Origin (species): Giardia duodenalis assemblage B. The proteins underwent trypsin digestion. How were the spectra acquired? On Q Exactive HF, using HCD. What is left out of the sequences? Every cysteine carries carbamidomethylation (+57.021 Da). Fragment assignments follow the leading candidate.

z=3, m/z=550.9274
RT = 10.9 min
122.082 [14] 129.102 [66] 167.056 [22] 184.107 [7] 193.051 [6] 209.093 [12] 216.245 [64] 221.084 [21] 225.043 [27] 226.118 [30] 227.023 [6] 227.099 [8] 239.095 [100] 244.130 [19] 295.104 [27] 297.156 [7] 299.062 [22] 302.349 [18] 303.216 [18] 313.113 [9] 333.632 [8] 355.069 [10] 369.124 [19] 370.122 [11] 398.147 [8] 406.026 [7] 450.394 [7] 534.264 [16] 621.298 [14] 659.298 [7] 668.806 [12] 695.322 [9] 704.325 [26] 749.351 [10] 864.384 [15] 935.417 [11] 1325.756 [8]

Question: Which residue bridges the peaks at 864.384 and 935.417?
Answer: Peak-to-peak difference 71.033; matches alanine (A), residue mass 71.037.

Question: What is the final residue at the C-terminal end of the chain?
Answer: It is arginine (R).

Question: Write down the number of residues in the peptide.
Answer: 16 amino acid residues.

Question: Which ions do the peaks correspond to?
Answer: 534.264 y5 | 621.298 y6 | 749.351 y7 | 864.384 y8 | 935.417 y9 | 668.806 y13++ | 704.325 y14++ | 244.130 b2 | 695.322 b14++ | 226.118 b2-H2O | 227.099 b2-NH3 | 297.156 b3-H2O

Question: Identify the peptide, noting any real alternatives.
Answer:
1. DKAGTDKADQSGSQSR: very high, 99%

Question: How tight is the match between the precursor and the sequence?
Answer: The m/z should be 550.9274 in theory, so the error is -0.1 ppm.

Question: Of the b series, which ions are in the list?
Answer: b2 and b14.